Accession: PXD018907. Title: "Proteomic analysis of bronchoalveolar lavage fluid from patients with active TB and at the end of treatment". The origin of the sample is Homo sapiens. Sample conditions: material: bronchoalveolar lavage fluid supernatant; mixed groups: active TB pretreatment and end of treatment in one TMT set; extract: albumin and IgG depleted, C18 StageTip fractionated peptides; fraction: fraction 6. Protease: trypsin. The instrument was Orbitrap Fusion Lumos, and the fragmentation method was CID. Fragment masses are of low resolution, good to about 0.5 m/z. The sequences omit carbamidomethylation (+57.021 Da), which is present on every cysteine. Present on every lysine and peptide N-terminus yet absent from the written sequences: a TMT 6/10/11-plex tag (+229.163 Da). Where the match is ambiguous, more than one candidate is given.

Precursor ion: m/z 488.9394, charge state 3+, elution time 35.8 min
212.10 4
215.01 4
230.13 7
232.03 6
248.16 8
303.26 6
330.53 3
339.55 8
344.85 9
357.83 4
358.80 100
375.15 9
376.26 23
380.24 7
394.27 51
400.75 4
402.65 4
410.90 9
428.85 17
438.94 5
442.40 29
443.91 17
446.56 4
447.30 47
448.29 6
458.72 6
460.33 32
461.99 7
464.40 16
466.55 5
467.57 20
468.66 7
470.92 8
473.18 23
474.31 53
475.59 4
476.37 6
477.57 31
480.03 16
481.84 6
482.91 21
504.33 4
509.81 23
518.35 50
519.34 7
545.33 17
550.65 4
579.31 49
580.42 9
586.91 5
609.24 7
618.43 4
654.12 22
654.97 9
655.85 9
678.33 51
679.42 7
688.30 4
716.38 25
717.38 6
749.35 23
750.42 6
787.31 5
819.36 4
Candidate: SYVHACAAK - 99%
Mods: only the fixed ones | Molecular formula: C59[13C]8H107N15[15N]2O17S | Monoisotopic mass: 1463.7961 Da | Mass error: +0.2 ppm | Matched intensity: 60% | Bond coverage: 6 of 8 | Neutral mass: 1463.796 Da | Cleavage: one end was not made by the enzyme
Marked peaks:
| m/z | ion |
|---|---|
| 358.80 | b4^2 |
| 474.31 | b6^2 |
| 678.33 | y4 |
| 394.27 | b5^2 |
| 518.35 | y3 |
| 579.31 | b3 |
| 447.30 | y2 |
| 716.38 | b4 |
| 376.26 | y1 |
| 509.81 | b7^2 |
| 749.35 | y5 |
| 482.91 | precursor-18^3 |
| 443.91 | y6^2 |
| 545.33 | b8^2 |
| 580.42 | b3+i |
| 375.15 | y5^2 |
| 679.42 | y4+i |
| 519.34 | y3+i |
| 448.29 | y2+i |
| 750.42 | y5+i |
| 717.38 | b4+i |